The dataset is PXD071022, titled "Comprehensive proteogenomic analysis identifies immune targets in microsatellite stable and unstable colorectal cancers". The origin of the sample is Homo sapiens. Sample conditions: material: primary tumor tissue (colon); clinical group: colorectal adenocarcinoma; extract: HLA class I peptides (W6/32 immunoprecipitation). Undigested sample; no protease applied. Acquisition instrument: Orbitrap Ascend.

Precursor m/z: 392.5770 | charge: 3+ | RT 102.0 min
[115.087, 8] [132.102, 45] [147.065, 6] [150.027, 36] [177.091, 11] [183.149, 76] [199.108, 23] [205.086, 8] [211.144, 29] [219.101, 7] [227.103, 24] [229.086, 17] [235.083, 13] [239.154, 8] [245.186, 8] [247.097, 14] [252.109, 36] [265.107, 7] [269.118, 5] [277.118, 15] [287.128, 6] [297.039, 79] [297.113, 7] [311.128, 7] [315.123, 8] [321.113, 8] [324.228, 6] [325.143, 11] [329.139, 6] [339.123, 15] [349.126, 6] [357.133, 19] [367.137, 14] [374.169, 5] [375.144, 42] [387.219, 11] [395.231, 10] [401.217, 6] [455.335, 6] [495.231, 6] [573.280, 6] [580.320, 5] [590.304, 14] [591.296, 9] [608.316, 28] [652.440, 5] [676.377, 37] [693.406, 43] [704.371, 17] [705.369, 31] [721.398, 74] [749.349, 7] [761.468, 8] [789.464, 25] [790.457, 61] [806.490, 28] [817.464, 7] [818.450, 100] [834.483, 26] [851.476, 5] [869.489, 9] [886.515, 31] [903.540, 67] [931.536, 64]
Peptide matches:
* NHDKLIPLLL, confident, 99%
Modifications: none; Chemical formula: C55H94N14O14; Calculated mass: 1174.7074 Da; Matched intensity: 45%; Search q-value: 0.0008; Measured neutral mass: 1174.709 Da
Annotated peaks: 132.102: y1, 245.186: y2, 252.109: b2, 367.137: b3, 495.231: b4, 608.316: b5, 721.398: b6, 818.450: b7, 931.536: b8, 235.083: b2-NH3, 349.126: b3-H2O, 590.304: b5-H2O, 704.371: b6-NH3, 401.217: b7-NH3 2+, 580.320: a5, 693.406: a6, 790.457: a7, 903.540: a8, 324.228: int LIP